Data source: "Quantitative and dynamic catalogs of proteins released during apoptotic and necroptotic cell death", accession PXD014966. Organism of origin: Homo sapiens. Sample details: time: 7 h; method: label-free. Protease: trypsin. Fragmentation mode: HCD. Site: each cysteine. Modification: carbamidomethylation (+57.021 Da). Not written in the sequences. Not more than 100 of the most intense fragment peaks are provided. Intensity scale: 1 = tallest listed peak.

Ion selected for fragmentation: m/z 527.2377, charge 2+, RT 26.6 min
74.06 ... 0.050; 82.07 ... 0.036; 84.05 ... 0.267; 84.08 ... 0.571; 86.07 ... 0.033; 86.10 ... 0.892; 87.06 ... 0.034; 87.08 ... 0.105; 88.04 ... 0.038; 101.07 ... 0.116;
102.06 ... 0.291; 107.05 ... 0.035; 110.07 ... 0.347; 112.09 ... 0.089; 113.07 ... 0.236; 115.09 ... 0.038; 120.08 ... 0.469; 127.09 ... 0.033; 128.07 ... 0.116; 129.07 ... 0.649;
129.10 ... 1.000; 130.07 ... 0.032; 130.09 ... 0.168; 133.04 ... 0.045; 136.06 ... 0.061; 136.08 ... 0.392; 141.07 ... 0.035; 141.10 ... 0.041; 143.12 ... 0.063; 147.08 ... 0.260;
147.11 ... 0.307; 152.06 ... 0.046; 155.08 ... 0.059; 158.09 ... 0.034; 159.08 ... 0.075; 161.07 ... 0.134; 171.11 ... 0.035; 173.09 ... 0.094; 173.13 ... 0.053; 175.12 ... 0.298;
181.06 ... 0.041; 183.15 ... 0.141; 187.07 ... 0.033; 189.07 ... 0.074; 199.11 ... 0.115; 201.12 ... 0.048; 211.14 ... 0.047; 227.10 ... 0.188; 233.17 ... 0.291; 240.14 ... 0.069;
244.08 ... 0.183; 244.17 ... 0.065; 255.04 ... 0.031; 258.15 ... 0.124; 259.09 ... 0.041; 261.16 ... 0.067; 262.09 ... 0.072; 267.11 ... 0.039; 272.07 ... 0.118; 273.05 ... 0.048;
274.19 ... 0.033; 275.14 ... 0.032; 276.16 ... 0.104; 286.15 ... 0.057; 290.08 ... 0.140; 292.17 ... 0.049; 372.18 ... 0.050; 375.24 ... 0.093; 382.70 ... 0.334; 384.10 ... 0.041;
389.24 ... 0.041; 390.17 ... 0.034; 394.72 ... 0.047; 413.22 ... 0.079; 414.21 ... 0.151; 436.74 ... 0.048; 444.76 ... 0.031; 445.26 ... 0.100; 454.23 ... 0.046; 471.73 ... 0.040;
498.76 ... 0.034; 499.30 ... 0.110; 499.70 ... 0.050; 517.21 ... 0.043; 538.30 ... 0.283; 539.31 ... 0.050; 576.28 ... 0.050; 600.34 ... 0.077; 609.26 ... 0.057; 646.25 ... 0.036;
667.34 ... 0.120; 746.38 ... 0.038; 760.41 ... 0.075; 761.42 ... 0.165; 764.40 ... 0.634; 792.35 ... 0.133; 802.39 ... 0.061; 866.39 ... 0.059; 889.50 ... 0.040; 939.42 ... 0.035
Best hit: ECPEYTVR
Conf.: 0.99
Modifications: only the fixed ones | Chemical formula: C44H68N12O16S | Monoisotopic mass: 1052.4597 Da | Share of listed intensity explained: 25% | Backbone bonds with an ion: 6 of 7 | Protein match: Tyrosine-protein phosphatase non-receptor type 7 (PTPN7, P35236) | Protein positions: 227-234 | Taxon: Homo sapiens | Stretches of unproven order: E1-C2
Peak annotations: 175.12 = y1, 274.19 = y2, 375.24 = y3, 538.30 = y4, 667.34 = y5, 764.40 = y6, 382.70 = y6(2+), 290.08 = b2, 158.09 = y1-NH3, 746.38 = y6-H2O, 272.07 = b2-H2O, 102.06 = a1, 262.09 = a2, 390.17 = internal PEY, 74.06 = imm T, 84.05 = imm E-H2O, 112.09 = imm R-NH3, 133.04 = imm C(cam), 136.08 = imm Y